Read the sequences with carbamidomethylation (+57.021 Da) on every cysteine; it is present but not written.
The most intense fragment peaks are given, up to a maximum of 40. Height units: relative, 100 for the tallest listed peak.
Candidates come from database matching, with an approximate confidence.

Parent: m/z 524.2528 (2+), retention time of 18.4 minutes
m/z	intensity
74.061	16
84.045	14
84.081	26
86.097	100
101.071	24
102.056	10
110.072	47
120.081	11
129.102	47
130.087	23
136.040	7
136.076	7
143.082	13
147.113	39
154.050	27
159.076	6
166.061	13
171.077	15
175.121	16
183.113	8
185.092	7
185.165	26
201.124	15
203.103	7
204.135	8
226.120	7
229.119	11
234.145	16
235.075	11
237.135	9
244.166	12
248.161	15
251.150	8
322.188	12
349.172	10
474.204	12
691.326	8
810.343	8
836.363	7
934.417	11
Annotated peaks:
ion	m/z
y1 +K	147.11
y2 +S	234.15
y3 +D	349.17
y6 +ENV	691.33
y8 +DQ	934.42
b2 +ID	229.12
y1-H2O	129.10
y1-NH3	130.09
a2	201.12
E-H2O immonium	84.05
K-NH3 immonium	84.08
L/I immonium	86.10
Q immonium	101.07
E immonium	102.06
Likeliest peptide: IDQENVDSK (near certain, 99%)
Elemental formula: C42H70N12O19; Error: +2.9 ppm; Cleavages seen: 6 of 8; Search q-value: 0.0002; Stretches of unproven order: E4-V6

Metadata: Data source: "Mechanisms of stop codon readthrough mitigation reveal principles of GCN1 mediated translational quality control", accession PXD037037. Species listed for the study: Caenorhabditis elegans and Homo sapiens. The sample was digested using trypsin. Setup: Q Exactive HF, HCD.